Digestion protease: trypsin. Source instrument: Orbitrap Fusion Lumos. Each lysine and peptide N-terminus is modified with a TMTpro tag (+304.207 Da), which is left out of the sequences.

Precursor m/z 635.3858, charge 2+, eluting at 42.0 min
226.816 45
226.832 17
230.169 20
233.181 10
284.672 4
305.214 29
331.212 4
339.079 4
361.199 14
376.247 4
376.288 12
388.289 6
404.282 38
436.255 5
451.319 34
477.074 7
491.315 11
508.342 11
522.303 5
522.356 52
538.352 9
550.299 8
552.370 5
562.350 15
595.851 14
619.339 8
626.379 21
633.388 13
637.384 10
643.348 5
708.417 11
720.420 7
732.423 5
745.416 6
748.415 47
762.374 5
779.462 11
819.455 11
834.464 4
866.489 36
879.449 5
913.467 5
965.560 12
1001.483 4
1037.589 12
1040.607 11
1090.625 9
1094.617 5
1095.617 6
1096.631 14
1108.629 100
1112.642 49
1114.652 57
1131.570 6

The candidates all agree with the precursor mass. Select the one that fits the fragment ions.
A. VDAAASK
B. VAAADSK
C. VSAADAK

Pick C, VSAADAK. Matched b and y ion counts: 6 for A, 6 for B and 12 for C.

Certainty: firm
Marked peaks: 451.319 = y1+; 522.356 = y2+; 637.384 = y3+; 708.417 = y4+; 779.462 = y5+; 866.489 = y6+; 404.282 = b1+; 491.315 = b2+; 562.350 = b3+; 633.388 = b4+; 748.415 = b5+; 819.455 = b6+; 376.288 = a1+; 720.420 = a5+; 626.379 = precursor-H2O++; 305.214 = cleaved tag